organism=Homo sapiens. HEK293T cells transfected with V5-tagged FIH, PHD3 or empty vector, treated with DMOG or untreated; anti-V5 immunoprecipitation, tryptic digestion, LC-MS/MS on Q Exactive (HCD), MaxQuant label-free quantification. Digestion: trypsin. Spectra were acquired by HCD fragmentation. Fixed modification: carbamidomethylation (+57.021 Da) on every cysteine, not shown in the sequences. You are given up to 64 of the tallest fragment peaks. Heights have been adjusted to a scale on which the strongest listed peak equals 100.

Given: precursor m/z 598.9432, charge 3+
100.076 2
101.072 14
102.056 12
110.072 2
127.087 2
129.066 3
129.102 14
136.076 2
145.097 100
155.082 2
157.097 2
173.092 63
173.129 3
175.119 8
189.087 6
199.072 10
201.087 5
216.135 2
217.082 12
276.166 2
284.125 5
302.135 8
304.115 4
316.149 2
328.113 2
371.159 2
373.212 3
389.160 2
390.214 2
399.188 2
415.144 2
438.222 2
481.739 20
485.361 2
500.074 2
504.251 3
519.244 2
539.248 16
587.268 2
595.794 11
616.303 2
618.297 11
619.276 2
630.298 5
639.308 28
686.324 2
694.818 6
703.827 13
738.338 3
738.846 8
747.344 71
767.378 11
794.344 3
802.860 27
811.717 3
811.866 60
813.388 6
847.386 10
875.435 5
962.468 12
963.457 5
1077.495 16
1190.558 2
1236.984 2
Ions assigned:
ion	m/z
imm E	102.056
a2	145.097
b2-H2O	155.082
b2	173.092
y1	175.119
int. ES-CO	189.087
int. ES-H2O	199.072
int. AE	201.087
int. SK	216.135
int. ES	217.082
y2	276.166
b3-H2O	284.125
b3	302.135
int. SES	304.115
int. SLD	316.149
b4-H2O	371.159
y3	390.214
y7++	438.222
y8++	481.739
y4	504.251
y9++	539.248
y10++	595.794
y5	618.297
y11-H2O++	630.298
y11++	639.308
y12-H2O++	694.818
y12++	703.827
y13-H2O++	738.338
y6	747.344
y14-H2O++	802.860
y14++	811.866
y15++	847.386
y7	875.435
y8	962.468
y9	1077.495
Leading candidate: TAESESLDSKENNNTR
Confidence: 0.99
PTMs: none | Monoisotopic mass: 1793.8028 Da | Precursor mass error: +2.8 ppm | Cleavages seen: 15 of 15 | Taxon: Homo sapiens | Neutral mass: 1793.808 Da